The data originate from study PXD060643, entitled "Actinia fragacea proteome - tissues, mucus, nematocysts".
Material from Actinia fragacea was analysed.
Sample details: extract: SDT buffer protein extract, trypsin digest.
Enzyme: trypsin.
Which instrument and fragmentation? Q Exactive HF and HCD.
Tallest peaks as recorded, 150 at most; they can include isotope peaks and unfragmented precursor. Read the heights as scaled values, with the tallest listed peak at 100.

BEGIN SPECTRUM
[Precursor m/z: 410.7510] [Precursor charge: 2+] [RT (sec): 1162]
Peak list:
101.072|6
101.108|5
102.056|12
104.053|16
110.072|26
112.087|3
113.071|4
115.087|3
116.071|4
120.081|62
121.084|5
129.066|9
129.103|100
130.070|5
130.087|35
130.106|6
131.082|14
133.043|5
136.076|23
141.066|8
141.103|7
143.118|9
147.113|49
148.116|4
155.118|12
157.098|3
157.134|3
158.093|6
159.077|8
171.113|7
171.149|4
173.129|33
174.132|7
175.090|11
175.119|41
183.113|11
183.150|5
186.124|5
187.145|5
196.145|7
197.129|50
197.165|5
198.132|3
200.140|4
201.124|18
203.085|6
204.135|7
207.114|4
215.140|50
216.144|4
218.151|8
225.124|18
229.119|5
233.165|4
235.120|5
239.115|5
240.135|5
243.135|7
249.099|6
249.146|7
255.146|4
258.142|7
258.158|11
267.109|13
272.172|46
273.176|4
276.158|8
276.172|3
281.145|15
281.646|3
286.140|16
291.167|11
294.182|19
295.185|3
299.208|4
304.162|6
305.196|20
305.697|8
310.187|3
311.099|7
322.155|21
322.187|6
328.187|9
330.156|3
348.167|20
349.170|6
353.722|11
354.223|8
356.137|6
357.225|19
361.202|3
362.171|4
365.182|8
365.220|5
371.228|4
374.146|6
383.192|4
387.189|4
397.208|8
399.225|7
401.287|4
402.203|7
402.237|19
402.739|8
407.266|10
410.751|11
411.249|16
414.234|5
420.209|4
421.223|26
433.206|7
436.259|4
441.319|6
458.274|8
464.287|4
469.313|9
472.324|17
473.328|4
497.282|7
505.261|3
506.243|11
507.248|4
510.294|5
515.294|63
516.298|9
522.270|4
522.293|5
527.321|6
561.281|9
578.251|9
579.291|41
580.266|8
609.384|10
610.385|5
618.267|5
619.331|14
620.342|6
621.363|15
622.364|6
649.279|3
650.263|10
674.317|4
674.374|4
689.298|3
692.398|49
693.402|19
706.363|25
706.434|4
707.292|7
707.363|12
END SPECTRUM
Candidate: KAVDLFK
Posterior probability: 99%
Mods: none
Calculated monoisotopic mass: 819.4854 Da
Matched intensity: 29%
Cleavages seen: 6 of 6
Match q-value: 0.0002
Neutral mass: 819.487 Da
Order taken from the database: none
Matched peaks: 147.113: y1; 294.182: y2; 407.266: y3; 522.293: y4; 621.363: y5; 692.398: y6; 200.140: b2; 299.208: b3; 414.234: b4; 527.321: b5; 129.103: y1-H2O; 130.087: y1-NH3; 276.172: y2-H2O; 505.261: y4-NH3; 183.113: b2-NH3; 397.208: b4-NH3; 510.294: b5-NH3; 101.108: a1; 402.237: precursor-NH3²⁺; 410.751: precursor²⁺; 286.140: internal AVD; 328.187: internal VDL; 399.225: internal AVDL; 120.081: imm(F); 121.084: imm(F) iso1; 130.106: y1-H2O iso1; 148.116: y1 iso1; 295.185: y2 iso1; 402.739: precursor-NH3²⁺ iso1; 622.364: y5 iso1; 693.402: y6 iso1